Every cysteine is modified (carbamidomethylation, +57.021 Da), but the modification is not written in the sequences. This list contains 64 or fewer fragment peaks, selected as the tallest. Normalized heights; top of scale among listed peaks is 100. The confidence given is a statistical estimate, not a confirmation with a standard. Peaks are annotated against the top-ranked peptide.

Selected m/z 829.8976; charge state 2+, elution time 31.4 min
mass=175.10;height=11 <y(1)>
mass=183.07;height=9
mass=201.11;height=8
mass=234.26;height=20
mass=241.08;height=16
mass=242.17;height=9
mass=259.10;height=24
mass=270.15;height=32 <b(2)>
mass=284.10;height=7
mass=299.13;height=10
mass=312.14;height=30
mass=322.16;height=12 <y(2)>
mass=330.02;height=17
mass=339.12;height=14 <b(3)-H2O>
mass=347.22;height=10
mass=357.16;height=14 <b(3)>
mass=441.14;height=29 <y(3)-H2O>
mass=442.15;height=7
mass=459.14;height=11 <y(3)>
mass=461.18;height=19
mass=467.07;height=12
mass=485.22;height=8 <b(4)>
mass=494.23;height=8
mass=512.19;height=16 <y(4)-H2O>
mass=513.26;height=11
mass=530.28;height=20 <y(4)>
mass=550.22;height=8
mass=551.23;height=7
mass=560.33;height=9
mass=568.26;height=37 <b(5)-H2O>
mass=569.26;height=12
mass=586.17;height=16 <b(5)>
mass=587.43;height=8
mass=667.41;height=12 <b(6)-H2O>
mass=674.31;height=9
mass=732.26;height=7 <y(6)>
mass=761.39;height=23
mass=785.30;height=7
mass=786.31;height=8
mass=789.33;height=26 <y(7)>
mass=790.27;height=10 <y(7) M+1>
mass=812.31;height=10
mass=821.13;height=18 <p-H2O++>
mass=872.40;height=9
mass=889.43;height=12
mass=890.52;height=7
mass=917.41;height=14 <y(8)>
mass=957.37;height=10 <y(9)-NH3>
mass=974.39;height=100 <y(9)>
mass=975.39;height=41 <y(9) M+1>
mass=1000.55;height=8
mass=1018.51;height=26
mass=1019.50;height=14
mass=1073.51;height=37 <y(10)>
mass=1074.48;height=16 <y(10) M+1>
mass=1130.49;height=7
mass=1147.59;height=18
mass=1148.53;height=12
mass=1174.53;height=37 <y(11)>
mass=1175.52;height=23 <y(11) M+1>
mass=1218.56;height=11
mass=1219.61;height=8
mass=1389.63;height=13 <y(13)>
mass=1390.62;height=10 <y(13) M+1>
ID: [Formyl]-IQSQTVGQGSDAHFR
Confidence: 90%
Not ruled out: -
Formula: C69H107N23O25
Error: -0.1 ppm
Matched intensity: 57%
Cleavages seen: 12 of 14
Organism: Homo sapiens
Measured neutral mass: 1657.781 Da
Order not fixed by the main ion series: I1-Q2, S10-D11

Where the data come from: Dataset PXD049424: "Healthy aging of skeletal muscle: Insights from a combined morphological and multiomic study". Sample origin: Homo sapiens. The sample: material: skeletal muscle biopsy; clinical group: healthy (no neuromuscular disorder); extract: whole tissue protein lysate, tryptic digest. Proteolytic enzyme: trypsin. Recorded with HCD fragmentation (instrument: Orbitrap Fusion Lumos). Fragments were measured at unit resolution, so match them within 0.5 m/z.